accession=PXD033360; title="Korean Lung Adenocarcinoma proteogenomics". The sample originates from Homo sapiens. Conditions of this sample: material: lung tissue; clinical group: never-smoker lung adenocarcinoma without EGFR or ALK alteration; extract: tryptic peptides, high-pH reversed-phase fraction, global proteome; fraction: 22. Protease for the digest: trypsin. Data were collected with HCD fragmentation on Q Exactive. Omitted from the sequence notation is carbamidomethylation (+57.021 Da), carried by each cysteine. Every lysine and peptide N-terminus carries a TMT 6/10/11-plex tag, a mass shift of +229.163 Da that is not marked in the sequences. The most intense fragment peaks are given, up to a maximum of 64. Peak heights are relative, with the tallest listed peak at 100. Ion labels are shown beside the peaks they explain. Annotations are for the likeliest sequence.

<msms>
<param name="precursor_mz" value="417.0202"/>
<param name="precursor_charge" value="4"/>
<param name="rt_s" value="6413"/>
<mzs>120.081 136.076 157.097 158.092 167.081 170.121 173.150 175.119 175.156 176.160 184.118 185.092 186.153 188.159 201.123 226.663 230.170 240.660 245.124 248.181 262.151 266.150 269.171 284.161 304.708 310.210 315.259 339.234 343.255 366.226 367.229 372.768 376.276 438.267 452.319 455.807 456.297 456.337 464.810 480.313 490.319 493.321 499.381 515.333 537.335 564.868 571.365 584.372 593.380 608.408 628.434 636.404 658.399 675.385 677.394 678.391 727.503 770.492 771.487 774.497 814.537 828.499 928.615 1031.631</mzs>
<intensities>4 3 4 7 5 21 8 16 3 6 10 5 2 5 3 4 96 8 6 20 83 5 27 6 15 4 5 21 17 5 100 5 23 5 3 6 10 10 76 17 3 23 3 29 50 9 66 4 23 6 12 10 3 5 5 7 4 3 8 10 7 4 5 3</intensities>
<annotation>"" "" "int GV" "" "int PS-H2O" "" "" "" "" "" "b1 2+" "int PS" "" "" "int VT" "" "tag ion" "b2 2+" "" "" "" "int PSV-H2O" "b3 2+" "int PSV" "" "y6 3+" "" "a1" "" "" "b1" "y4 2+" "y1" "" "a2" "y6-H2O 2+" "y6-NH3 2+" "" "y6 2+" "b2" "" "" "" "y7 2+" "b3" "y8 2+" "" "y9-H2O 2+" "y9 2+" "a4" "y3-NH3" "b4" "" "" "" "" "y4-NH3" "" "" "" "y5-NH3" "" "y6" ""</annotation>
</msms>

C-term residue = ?
The residue is lysine (K).

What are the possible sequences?
1) HLGVTPSVIRK (confident, 99%)

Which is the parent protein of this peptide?
Tripeptidyl-peptidase 1 (TPP1, O14773), residues 197 to 207.

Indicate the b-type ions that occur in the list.
b1, b2, b3 and b4.